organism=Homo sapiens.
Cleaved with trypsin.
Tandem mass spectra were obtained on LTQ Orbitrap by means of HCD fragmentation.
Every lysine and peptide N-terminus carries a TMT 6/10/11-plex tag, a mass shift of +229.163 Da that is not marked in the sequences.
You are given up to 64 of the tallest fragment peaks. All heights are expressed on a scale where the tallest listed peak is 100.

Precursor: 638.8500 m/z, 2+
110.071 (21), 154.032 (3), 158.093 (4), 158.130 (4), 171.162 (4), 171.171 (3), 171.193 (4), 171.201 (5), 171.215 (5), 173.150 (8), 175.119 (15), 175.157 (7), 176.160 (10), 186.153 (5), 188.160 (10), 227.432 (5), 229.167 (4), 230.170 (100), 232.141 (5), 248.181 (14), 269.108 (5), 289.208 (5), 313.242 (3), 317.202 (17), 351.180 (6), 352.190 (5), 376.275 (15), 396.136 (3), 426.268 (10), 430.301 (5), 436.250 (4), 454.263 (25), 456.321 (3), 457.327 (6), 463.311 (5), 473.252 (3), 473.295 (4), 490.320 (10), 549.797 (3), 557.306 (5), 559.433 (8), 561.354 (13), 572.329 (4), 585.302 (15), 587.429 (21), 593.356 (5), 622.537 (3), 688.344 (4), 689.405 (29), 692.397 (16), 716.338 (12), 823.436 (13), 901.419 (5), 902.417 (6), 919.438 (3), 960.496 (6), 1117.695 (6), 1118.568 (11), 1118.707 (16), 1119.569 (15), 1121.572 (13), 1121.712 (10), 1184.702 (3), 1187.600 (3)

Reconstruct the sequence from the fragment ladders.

The precursor is at m/z 638.8500, its charge is 2+, and its neutral mass is 1275.685 Da.

We read the y series from the C-terminus, starting from water plus a proton (19.018):
y1 376.275: +357.257 = K(+229.16)
y2 490.320: +114.045 = N
y3 561.354: +71.034 = A
y4 692.397: +131.043 = M
y5 823.436: +131.039 = M
y6 960.496: +137.060 = H
Beyond the last y ion, up to the whole peptide (MH+): 316.20 = S with the terminal +229.16

b series, N-terminal end first, starting from the mass of a proton (1.007):
b1 317.202: +316.195 = S with the terminal +229.16
b2 454.263: +137.061 = H
b3 585.302: +131.039 = M
b4 716.338: +131.036 = M
b6 901.419: +185.081 = possibly A + N, or G + Q (order not shown)
Delta mass, final b ion to full peptide (MH+ minus water): 357.26 = K(+229.16)

The peptide SHMMANK is the match, with a theoretical mass of 1275.683 Da.

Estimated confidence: very strong, 99%
Annotated peaks:
imm H: 110.071
cleaved tag: 230.170
a1: 289.208
b1: 317.202
y1: 376.275
a2: 426.268
b2-H2O: 436.250
b2: 454.263
y2-NH3: 473.295
y2: 490.320
a3: 557.306
y3: 561.354
b3: 585.302
a4: 688.344
y4: 692.397
b4: 716.338
y5: 823.436
b6: 901.419
b6+i: 902.417
y6: 960.496